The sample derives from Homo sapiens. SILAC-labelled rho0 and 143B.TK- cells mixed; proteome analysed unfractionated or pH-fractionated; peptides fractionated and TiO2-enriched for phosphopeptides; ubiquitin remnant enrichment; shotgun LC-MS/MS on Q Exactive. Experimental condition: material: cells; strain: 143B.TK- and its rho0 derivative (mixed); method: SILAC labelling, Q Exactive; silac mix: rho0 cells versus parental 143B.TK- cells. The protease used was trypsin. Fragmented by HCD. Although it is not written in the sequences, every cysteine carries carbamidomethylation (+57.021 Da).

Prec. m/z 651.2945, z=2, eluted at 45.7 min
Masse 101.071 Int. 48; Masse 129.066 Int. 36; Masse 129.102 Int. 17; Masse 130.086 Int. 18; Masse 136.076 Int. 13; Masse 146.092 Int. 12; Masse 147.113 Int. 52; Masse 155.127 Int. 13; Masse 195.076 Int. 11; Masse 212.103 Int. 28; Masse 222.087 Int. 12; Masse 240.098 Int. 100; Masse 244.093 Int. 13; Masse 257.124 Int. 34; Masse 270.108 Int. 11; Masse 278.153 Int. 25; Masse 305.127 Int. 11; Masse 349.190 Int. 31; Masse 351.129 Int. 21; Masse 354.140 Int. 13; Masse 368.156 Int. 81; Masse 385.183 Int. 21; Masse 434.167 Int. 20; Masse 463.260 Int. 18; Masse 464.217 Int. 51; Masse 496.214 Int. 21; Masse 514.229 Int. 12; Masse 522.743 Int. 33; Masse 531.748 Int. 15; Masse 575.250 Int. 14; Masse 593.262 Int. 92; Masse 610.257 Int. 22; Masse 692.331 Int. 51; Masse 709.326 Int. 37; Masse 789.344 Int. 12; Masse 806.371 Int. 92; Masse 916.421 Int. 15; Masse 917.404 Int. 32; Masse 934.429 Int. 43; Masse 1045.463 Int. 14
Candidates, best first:
1. [-17.0265]-QQQQNVEDAMK [0.99]
Calculated monoisotopic mass: 1300.5718 Da
Precursor mass error: +2.1 ppm
Matched intensity: 85%
Protein: BUD13 homolog (BUD13, Q9BRD0)
Protein's organism: Homo sapiens
Stretches of unproven order: Q1-Q2
Annotated peaks: [(240.098, "b2"), (593.262, "y5"), (806.371, "y7"), (368.156, "b3"), (147.113, "y1"), (692.331, "y6"), (464.217, "y4"), (101.071, "imm(Q)"), (934.429, "y8"), (709.326, "b6"), (257.124, "internal QQ"), (522.743, "y9-H2O 2+"), (917.404, "y8-NH3"), (349.190, "y3"), (212.103, "a2"), (278.153, "y2"), (610.257, "b5"), (351.129, "b3-NH3"), (496.214, "b4"), (385.183, "internal QQQ"), (130.086, "y1-NH3"), (129.102, "y1-H2O"), (916.421, "y8-H2O"), (531.748, "y9 2+"), (1045.463, "y9-NH3"), (575.250, "y5-H2O"), (222.087, "b2-H2O"), (789.344, "y7-NH3")]